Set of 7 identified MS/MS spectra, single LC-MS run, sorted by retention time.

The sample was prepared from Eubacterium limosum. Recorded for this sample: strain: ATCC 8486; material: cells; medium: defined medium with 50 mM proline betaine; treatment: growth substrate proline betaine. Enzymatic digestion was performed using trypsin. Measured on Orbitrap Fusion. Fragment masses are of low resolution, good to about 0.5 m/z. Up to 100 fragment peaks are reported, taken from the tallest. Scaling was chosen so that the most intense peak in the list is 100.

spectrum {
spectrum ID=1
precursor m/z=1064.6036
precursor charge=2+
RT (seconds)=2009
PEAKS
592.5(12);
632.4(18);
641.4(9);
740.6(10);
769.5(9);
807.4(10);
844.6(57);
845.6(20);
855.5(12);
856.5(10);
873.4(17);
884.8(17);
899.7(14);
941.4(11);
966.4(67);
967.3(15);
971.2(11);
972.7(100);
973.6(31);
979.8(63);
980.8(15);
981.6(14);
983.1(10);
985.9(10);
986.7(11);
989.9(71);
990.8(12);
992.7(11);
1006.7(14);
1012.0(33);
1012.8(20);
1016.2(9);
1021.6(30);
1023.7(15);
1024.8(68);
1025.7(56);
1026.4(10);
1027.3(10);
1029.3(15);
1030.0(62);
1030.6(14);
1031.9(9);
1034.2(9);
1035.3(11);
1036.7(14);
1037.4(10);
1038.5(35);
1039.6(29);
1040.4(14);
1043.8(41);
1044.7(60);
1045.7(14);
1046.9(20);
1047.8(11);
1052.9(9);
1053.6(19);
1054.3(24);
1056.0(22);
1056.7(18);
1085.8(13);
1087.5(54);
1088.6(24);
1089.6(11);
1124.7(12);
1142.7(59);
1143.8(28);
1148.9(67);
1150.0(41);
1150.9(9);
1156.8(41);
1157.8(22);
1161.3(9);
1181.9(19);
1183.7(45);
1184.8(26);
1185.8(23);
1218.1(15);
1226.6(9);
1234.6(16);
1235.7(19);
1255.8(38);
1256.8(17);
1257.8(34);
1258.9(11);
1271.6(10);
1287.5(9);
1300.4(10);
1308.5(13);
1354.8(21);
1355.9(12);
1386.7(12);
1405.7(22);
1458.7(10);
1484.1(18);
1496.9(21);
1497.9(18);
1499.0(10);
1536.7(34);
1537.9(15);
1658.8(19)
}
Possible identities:
1) LAFGGAQEVLGIKPDLTTLGK - probable, 90%
PTMs: none
Molecular formula: C97H162N24O29
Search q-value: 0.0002
Marked peaks: 632.4 y6+ | 844.6 y8+ | 972.7 y9+ | 1085.8 y10+ | 1142.7 y11+ | 1255.8 y12+ | 1354.8 y13+ | 1484.1 y14+ | 873.4 b9+ | 986.7 b10+ | 1043.8 b11+ | 1156.8 b12+ | 1496.9 b15+ | 1124.7 y11-H2O+ | 855.5 b9-H2O+ | 1056.0 prec-H2O++ | 973.6 y9+ isotope | 1143.8 y11+ isotope | 1157.8 b12+ isotope | 1256.8 y12+ isotope | 1355.9 y13+ isotope | 1497.9 b15+ isotope

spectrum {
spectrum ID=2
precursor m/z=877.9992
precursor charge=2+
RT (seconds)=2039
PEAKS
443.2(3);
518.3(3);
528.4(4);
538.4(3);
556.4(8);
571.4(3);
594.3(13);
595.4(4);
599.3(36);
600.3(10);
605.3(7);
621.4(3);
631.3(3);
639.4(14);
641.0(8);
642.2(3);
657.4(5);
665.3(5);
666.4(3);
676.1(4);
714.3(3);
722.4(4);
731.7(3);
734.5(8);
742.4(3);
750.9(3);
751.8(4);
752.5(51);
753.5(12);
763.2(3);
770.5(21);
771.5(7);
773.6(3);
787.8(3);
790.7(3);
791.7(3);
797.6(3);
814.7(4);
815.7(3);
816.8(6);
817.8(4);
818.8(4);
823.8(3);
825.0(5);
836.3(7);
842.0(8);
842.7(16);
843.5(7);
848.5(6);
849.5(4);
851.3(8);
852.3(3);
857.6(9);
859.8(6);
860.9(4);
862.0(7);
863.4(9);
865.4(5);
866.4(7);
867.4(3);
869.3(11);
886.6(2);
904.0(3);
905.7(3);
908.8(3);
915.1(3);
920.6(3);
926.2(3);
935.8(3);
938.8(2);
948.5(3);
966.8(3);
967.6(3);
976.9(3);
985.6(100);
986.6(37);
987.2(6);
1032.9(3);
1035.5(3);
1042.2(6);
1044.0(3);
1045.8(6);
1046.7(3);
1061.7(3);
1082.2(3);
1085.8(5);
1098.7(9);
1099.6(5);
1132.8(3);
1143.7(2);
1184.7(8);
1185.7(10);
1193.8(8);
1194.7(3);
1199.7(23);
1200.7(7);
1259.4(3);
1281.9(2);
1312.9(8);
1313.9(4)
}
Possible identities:
1) LSEILTIPVIASGGAGEK - secure, 99%
PTMs: none
Molecular formula: C78H135N19O26
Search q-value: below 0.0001
Source protein: Imidazole glycerol phosphate synthase subunit HisF (hisF, A0ABT5US63)
Species: Eubacterium limosum
Marked peaks: 518.3 y6+ | 605.3 y7+ | 985.6 y11+ | 1098.7 y12+ | 1199.7 y13+ | 1312.9 y14+ | 556.4 b5+ | 657.4 b6+ | 770.5 b7+ | 967.6 y11-H2O+ | 538.4 b5-H2O+ | 639.4 b6-H2O+ | 752.5 b7-H2O+ | 1061.7 b10-H2O+ | 1132.8 b11-H2O+ | 528.4 a5+ | 869.3 prec-H2O++ | 753.5 b7-H2O+ isotope | 986.6 y11+ isotope | 1099.6 y12+ isotope | 1200.7 y13+ isotope | 1313.9 y14+ isotope

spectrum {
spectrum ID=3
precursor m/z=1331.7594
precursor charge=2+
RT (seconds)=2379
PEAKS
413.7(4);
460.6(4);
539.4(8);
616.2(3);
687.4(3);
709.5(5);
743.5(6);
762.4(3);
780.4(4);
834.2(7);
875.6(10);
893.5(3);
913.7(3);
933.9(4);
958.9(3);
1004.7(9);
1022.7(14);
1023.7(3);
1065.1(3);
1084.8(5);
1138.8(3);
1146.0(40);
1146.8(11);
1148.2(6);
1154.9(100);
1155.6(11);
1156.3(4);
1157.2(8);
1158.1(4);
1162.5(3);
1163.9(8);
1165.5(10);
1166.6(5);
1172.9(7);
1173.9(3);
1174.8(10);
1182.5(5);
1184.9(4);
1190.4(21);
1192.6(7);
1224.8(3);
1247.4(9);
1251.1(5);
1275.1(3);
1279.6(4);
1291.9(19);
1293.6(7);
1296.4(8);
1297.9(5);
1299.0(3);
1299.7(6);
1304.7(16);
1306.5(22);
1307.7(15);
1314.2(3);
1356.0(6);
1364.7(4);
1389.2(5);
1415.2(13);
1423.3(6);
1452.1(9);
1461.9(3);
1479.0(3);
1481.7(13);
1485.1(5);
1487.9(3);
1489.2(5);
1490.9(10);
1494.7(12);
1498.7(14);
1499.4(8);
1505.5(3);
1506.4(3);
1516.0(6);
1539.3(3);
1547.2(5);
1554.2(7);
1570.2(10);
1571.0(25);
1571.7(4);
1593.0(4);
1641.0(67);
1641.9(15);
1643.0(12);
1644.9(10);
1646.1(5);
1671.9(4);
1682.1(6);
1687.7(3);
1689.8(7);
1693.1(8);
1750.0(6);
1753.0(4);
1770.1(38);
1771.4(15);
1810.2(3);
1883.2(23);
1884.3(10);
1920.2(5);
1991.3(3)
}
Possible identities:
1) GLLAPGGTIIEPTSGNTGIGLALVATLR - probable, 90%
PTMs: none
Molecular formula: C118H204N32O37
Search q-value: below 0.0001
Marked peaks: 743.5 y7+ | 913.7 y9+ | 1184.9 y12+ | 1356.0 y14+ | 1641.0 y17+ | 1770.1 y18+ | 1883.2 y19+ | 1154.9 y24++ | 1190.4 y25++ | 893.5 b10+ | 1022.7 b11+ | 1479.0 b16+ | 1750.0 b19+ | 1920.2 b21+ | 1991.3 b22+ | 1146.0 y24-H2O++ | 875.6 b10-H2O+ | 1004.7 b11-H2O+ | 1461.9 b16-NH3+ | 1023.7 b11+ isotope | 1641.9 y17+ isotope | 1884.3 y19+ isotope

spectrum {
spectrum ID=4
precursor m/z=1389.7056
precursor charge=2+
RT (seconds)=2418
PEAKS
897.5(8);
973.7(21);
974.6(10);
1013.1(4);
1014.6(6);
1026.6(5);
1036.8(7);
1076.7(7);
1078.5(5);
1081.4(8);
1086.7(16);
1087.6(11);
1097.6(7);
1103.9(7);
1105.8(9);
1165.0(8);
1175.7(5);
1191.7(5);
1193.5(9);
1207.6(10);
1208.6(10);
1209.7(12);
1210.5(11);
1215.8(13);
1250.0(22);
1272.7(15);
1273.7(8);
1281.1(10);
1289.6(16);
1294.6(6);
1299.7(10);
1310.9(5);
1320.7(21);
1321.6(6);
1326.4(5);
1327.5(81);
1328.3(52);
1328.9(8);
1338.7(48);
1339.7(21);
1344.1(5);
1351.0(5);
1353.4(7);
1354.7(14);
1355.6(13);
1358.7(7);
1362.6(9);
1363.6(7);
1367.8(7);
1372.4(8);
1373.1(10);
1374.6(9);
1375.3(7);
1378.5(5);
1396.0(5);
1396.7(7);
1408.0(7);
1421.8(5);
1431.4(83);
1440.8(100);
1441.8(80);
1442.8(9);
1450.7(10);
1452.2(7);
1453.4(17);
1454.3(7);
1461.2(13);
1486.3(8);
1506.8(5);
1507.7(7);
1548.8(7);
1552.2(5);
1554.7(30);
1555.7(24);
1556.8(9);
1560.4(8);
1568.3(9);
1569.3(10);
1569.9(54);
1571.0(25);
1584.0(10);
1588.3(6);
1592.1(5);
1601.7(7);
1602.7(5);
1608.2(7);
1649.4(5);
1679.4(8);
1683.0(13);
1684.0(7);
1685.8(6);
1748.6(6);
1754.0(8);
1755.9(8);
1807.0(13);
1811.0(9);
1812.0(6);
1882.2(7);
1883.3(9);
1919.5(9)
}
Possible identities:
1) ITYGDYAIQALEPAWITANQIEAAR - probable, 90%
PTMs: none
Molecular formula: C126H192N32O39
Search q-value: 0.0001
Source protein: Large ribosomal subunit protein uL16 (rplP, A0A0U3E602)
Species: Eubacterium limosum
Marked peaks: 973.7 y9+ | 1086.7 y10+ | 1272.7 y11+ | 1440.8 y13+ | 1569.9 y14+ | 1683.0 y15+ | 1754.0 y16+ | 1882.2 y17+ | 897.5 b8+ | 1209.7 b11+ | 1338.7 b12+ | 1506.8 b14+ | 1078.5 b10-H2O+ | 1191.7 b11-H2O+ | 1320.7 b12-H2O+ | 974.6 y9+ isotope | 1087.6 y10+ isotope | 1210.5 b11+ isotope | 1273.7 y11+ isotope | 1339.7 b12+ isotope | 1441.8 y13+ isotope | 1571.0 y14+ isotope | 1684.0 y15+ isotope | 1883.3 y17+ isotope

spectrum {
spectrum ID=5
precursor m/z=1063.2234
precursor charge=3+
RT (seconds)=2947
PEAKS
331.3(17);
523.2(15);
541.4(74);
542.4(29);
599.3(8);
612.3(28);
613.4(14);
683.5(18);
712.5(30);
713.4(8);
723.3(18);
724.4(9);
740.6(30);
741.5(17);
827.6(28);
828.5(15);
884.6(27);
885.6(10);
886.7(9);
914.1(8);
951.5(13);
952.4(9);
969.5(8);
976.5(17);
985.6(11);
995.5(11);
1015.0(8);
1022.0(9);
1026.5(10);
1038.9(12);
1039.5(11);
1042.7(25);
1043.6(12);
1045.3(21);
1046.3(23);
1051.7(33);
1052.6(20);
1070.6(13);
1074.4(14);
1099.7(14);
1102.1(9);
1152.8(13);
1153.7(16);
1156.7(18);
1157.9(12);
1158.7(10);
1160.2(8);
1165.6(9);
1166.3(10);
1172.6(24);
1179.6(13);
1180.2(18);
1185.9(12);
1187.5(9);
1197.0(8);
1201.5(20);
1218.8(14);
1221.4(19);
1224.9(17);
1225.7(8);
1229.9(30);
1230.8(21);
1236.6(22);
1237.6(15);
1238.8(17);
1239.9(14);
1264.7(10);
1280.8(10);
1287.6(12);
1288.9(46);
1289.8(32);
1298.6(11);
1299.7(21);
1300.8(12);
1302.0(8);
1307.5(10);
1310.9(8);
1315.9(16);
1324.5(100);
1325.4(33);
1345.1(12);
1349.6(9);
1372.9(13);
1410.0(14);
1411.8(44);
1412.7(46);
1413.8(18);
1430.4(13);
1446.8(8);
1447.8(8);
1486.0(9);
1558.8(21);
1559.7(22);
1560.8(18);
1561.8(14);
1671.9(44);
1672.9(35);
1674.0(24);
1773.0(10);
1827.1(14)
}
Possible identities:
1) DAIADLIQETDLLFITAGMGGGTGSGAAPIIAK - secure, 99%
PTMs: none
Molecular formula: C140H231N35O47S
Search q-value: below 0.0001
Source protein: Cell division protein FtsZ (ftsZ, A0AAC9QXG7)
Species: Eubacterium limosum
Marked peaks: 331.3 y3+ | 541.4 y5+ | 683.5 y7+ | 740.6 y8+ | 827.6 y9+ | 884.6 y10+ | 985.6 y11+ | 1042.7 y12+ | 1099.7 y13+ | 1156.7 y14+ | 1238.8 y26++ | 599.3 b6+ | 712.5 b7+ | 969.5 b9+ | 1070.6 b10+ | 1411.8 b13+ | 1558.8 b14+ | 1671.9 b15+ | 1773.0 b16+ | 1045.3 b20++ | 1102.1 b22++ | 1152.8 b23++ | 1224.9 b25++ | 1288.9 b27++ | 1324.5 b28++ | 1372.9 b29++ | 1486.0 b31++ | 1229.9 y26-H2O++ | 951.5 b9-H2O+ or b18++ | 542.4 y5+ isotope | 713.4 b7+ isotope | 741.5 y8+ isotope | 828.5 y9+ isotope | 885.6 y10+ isotope | 1043.6 y12+ isotope | 1157.9 y14+ isotope | 1412.7 b13+ isotope | 1559.7 b14+ isotope | 1672.9 b15+ isotope

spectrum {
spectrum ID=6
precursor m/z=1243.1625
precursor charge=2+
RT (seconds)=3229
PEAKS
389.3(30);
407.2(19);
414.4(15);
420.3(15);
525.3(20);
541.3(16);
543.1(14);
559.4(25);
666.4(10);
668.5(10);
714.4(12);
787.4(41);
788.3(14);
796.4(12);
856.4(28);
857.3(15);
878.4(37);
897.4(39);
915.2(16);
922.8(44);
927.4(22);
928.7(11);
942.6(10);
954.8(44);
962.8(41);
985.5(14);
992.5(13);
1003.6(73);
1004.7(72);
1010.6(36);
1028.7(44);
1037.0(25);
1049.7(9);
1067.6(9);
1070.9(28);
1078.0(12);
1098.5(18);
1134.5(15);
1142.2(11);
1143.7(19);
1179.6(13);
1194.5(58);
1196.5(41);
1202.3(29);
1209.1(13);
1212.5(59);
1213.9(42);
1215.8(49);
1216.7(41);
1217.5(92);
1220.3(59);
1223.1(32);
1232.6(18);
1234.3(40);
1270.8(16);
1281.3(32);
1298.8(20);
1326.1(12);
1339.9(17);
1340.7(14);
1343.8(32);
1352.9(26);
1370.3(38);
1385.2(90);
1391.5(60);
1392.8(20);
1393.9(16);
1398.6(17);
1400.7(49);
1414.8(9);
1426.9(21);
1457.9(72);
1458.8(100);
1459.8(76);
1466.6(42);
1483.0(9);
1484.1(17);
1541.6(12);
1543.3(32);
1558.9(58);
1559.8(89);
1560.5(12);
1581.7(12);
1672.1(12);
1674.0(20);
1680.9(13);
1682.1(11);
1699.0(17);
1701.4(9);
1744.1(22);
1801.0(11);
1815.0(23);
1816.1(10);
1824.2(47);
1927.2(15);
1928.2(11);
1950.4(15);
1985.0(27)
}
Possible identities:
1) AMLQDIAALTGGQVISEEVGLELK - probable, 90%
PTMs: none
Molecular formula: C108H185N27O37S
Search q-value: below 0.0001
Marked peaks: 389.3 y3+ | 787.4 y7+ | 1003.6 y9+ | 1215.8 y11+ | 1343.8 y12+ | 1400.7 y13+ | 1457.9 y14+ | 1558.9 y15+ | 1672.1 y16+ | 1927.2 y19+ | 1142.2 y22++ | 1028.7 b10+ | 1270.8 b13+ | 1483.0 b15+ | 1699.0 b17+ | 541.3 b5-H2O+ | 796.4 b8-H2O+ | 1010.6 b10-H2O+ | 1067.6 b11-H2O+ | 1352.9 b14-NH3+ | 1680.9 b17-H2O+ | 559.4 b5+ or y5+ | 1234.3 prec-H2O++ | 788.3 y7+ isotope | 1216.7 y11+ isotope | 1682.1 b17-H2O+ isotope | 1928.2 y19+ isotope

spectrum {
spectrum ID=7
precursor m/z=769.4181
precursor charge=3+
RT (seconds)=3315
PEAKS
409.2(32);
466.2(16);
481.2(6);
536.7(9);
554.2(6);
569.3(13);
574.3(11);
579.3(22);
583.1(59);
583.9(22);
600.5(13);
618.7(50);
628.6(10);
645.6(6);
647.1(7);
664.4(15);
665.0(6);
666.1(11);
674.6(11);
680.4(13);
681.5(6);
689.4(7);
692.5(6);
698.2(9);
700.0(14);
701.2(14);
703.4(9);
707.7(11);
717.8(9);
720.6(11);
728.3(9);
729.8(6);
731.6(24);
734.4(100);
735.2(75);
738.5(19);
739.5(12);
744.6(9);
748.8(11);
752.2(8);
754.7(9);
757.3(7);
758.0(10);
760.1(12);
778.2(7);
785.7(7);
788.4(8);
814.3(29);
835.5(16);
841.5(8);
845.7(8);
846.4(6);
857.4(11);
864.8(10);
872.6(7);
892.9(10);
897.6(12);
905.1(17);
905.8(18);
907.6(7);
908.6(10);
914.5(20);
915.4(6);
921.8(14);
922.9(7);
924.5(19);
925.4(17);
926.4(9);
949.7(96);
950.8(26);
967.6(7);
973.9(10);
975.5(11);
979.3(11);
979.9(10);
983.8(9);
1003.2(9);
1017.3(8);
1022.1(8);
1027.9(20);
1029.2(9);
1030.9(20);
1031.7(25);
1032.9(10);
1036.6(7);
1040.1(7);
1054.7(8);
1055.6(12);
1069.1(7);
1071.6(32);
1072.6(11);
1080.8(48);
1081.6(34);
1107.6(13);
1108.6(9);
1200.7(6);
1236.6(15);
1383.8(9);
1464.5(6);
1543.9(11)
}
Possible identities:
1) IGIAAQALGLAQGAFDETVAYVK - probable, 90%
PTMs: none
Molecular formula: C105H168N26O32
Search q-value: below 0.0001
Source protein: Acyl-CoA dehydrogenase (B2M23_01180, A0AAC9W1U1)
Species: Eubacterium limosum
Marked peaks: 409.2 y3+ | 579.3 y5+ | 680.4 y6+ | 924.5 y8+ | 1071.6 y9+ | 600.5 y11++ | 664.4 y12++ | 700.0 y13++ | 841.5 y16++ | 738.5 b8+ | 908.6 b10+ | 583.1 b13++ | 618.7 b14++ | 814.3 b17++ | 864.8 b18++ | 949.7 b20++ | 1080.8 b22++ | 907.6 y8-NH3+ | 1054.7 y9-NH3+ | 967.6 y19-H2O++ | 905.1 b19-H2O++ | 1022.1 b21-H2O++ | 681.5 y6+ isotope | 739.5 b8+ isotope | 1072.6 y9+ isotope